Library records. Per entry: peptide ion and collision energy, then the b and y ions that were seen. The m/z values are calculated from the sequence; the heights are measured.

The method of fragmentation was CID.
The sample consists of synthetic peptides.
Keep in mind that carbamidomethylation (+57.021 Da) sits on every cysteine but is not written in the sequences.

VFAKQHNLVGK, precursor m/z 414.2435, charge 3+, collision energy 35
- 204.134 (20) = y2
- 247.144 (80) = b2
- 303.203 (20) = y3
- 356.200 (40) = b6^2+
- 462.275 (60) = y8^2+
- 469.764 (30) = b8^2+
- 497.793 (999) = y9^2+
- 519.298 (20) = b9^2+
- 530.330 (50) = y5
- 547.809 (10) = b10^2+
- 571.327 (549) = y10^2+
- 667.389 (10) = y6
- 795.447 (20) = y7

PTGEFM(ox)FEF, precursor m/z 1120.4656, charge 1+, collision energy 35
- 385.172 (60) = b4
- 442.197 (40) = y3
- 532.240 (170) = b5
- 589.233 (50) = y4
- 679.276 (170) = b6
- 736.301 (100) = y5
- 826.344 (340) = b7
- 922.365 (90) = y7
- 955.387 (999) = b8
- 1023.413 (50) = y8

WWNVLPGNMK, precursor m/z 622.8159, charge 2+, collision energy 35
- 373.166 (269) = b2
- 487.209 (154) = b3
- 546.270 (999) = y5
- 586.277 (346) = b4
- 659.354 (461) = y6
- 699.361 (269) = b5
- 758.423 (154) = y7
- 872.466 (653) = y8

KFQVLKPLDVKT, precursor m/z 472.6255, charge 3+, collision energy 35
- 231.632 (20) = y4^2+
- 248.160 (20) = y2
- 276.171 (40) = b2
- 336.700 (220) = y6^2+
- 347.229 (330) = y3
- 400.747 (20) = y7^2+
- 404.229 (20) = b3
- 421.268 (30) = b7^2+
- 457.289 (10) = y8^2+
- 462.256 (20) = y4
- 503.298 (60) = b4
- 535.324 (999) = b9^2+
- 570.853 (60) = y10^2+
- 575.340 (20) = y5
- 584.858 (220) = b10^2+
- 616.382 (240) = b5
- 644.387 (190) = y11^2+
- 648.906 (260) = b11^2+
- 672.393 (160) = y6
- 744.477 (110) = b6
- 1168.709 (10) = b10

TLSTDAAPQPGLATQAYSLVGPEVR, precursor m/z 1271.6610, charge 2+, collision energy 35
- 500.283 (100) = y4
- 518.246 (10) = b5
- 557.304 (579) = y5
- 589.283 (10) = b6
- 656.373 (190) = y6
- 660.320 (60) = b7
- 769.457 (100) = y7
- 829.449 (110) = y16^2+
- 856.489 (260) = y8
- 885.431 (110) = b9
- 942.005 (709) = y18^2+
- 977.523 (260) = y19^2+
- 1013.042 (70) = y20^2+
- 1019.552 (190) = y9
- 1039.505 (10) = b11
- 1090.589 (190) = y10
- 1121.079 (30) = y22^2+
- 1152.589 (90) = b12
- 1164.595 (110) = y23^2+
- 1218.648 (110) = y11
- 1223.627 (60) = b13
- 1319.695 (260) = y12
- 1324.674 (20) = b14
- 1390.733 (290) = y13
- 1452.733 (40) = b15
- 1503.817 (40) = y14
- 1523.770 (60) = b16
- 1560.838 (30) = y15
- 1657.891 (999) = y16
- 1686.833 (70) = b17
- 1773.865 (20) = b18
- 1785.949 (30) = y17
- 1883.002 (789) = y18
- 1886.949 (70) = b19
- 1954.039 (60) = y19
- 1986.018 (210) = b20

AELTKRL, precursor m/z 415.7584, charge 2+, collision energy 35
- 201.087 (400) = b2
- 259.176 (50) = y4^2+
- 288.203 (100) = y2
- 314.171 (80) = b3
- 315.719 (999) = y5^2+
- 350.211 (140) = b6^2+
- 380.240 (200) = y6^2+
- 517.346 (609) = y4
- 630.430 (629) = y5
- 699.415 (20) = b6
- 759.472 (10) = y6

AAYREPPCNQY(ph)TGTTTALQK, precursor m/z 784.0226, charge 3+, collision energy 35
- 275.171 (40) = y2
- 306.145 (10) = b3
- 331.198 (20) = y6^2+
- 388.255 (80) = y3
- 393.201 (20) = b7^2+
- 459.293 (180) = y4
- 460.756 (30) = y9^2+
- 462.246 (200) = b4
- 473.216 (40) = b8^2+
- 530.237 (50) = b9^2+
- 560.340 (160) = y5
- 582.271 (50) = y10^2+
- 591.289 (529) = b5
- 594.267 (410) = b10^2+
- 646.300 (120) = y11^2+
- 661.388 (190) = y6
- 688.341 (160) = b6
- 703.322 (280) = y12^2+
- 715.782 (949) = b11^2+
- 762.436 (460) = y7
- 766.305 (999) = b12^2+
- 794.816 (60) = b13^2+
- 819.457 (579) = y8
- 831.863 (250) = y14^2+
- 845.340 (70) = b14^2+
- 880.390 (829) = y15^2+
- 895.864 (70) = b15^2+
- 920.505 (889) = y9
- 944.911 (150) = y16^2+
- 945.425 (370) = b8
- 946.388 (120) = b16^2+
- 981.906 (90) = b17^2+
- 1022.962 (50) = y17^2+
- 1038.448 (260) = b18^2+
- 1059.468 (160) = b9
- 1102.478 (160) = b19^2+
- 1104.493 (60) = y18^2+
- 1163.534 (290) = y10
- 1187.526 (60) = b10
- 1291.593 (40) = y11
- 1405.636 (20) = y12
- 1430.556 (20) = b11
- 1565.667 (10) = y13

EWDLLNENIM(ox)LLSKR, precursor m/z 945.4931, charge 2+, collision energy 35
- 303.214 (10) = y2
- 316.129 (30) = b2
- 390.246 (20) = y3
- 431.156 (150) = b3
- 495.792 (10) = y8^2+
- 503.330 (50) = y4
- 544.240 (150) = b4
- 560.313 (50) = y9^2+
- 616.414 (50) = y5
- 617.335 (539) = y10^2+
- 657.324 (220) = b5
- 673.877 (100) = y11^2+
- 730.419 (579) = y12^2+
- 763.449 (20) = y6
- 771.367 (70) = b6
- 787.932 (290) = y13^2+
- 858.437 (160) = b14^2+
- 876.534 (80) = y7
- 880.972 (220) = y14^2+
- 900.410 (190) = b7
- 990.576 (350) = y8
- 1014.453 (130) = b8
- 1119.619 (50) = y9
- 1127.537 (30) = b9
- 1233.662 (999) = y10
- 1274.572 (60) = b10
- 1346.746 (250) = y11
- 1387.656 (170) = b11
- 1459.830 (50) = y12
- 1574.857 (50) = y13
- 1587.772 (20) = b13
- 1715.867 (60) = b14

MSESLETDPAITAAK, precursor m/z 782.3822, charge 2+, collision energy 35
- 289.187 (50) = y3
- 348.122 (40) = b3
- 390.235 (280) = y4
- 435.154 (70) = b4
- 444.245 (10) = y9^2+
- 503.319 (70) = y5
- 508.767 (10) = y10^2+
- 548.238 (150) = b5
- 574.356 (40) = y6
- 608.825 (20) = y12^2+
- 671.409 (629) = y7
- 677.281 (180) = b6
- 716.862 (60) = y14^2+
- 786.436 (10) = y8
- 887.483 (829) = y9
- 893.356 (300) = b8
- 990.408 (20) = b9
- 1016.526 (999) = y10
- 1061.446 (30) = b10
- 1129.610 (150) = y11
- 1174.530 (200) = b11
- 1216.642 (150) = y12
- 1275.577 (60) = b12
- 1345.685 (20) = y13
- 1346.614 (50) = b13
- 1417.651 (50) = b14

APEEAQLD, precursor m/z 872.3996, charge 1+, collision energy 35
- 298.140 (30) = b3
- 427.182 (240) = b4
- 446.225 (10) = y4
- 498.219 (170) = b5
- 575.267 (50) = y5
- 626.278 (609) = b6
- 704.310 (70) = y6
- 739.362 (999) = b7
- 801.362 (70) = y7

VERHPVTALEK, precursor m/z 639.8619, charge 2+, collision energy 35
- 276.155 (200) = y2
- 359.703 (54) = b6^2+
- 385.219 (345) = b3
- 389.239 (218) = y3
- 410.227 (109) = b7^2+
- 445.746 (999) = b8^2+
- 460.277 (236) = y4
- 502.288 (708) = b9^2+
- 522.278 (436) = b4
- 525.806 (944) = y9^2+
- 561.324 (472) = y5
- 566.809 (908) = b10^2+
- 590.328 (73) = y10^2+
- 619.331 (73) = b5
- 660.393 (54) = y6
- 718.399 (618) = b6
- 757.445 (527) = y7
- 819.447 (145) = b7
- 890.484 (454) = b8
- 894.504 (381) = y8
- 1003.568 (981) = b9
- 1050.605 (18) = y9
- 1132.611 (745) = b10

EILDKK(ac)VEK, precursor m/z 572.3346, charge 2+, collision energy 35
- 243.134 (170) = b2
- 276.155 (150) = y2
- 300.174 (10) = b5^2+
- 337.216 (130) = y5^2+
- 356.218 (30) = b3
- 375.224 (150) = y3
- 385.226 (10) = b6^2+
- 394.729 (120) = y6^2+
- 451.271 (999) = y7^2+
- 471.245 (130) = b4
- 499.282 (40) = b8^2+
- 507.813 (500) = y8^2+
- 545.329 (490) = y4
- 599.340 (30) = b5
- 673.424 (500) = y5
- 769.445 (90) = b6
- 788.451 (629) = y6
- 868.514 (250) = b7
- 901.535 (739) = y7
- 997.556 (470) = b8
- 1014.619 (20) = y8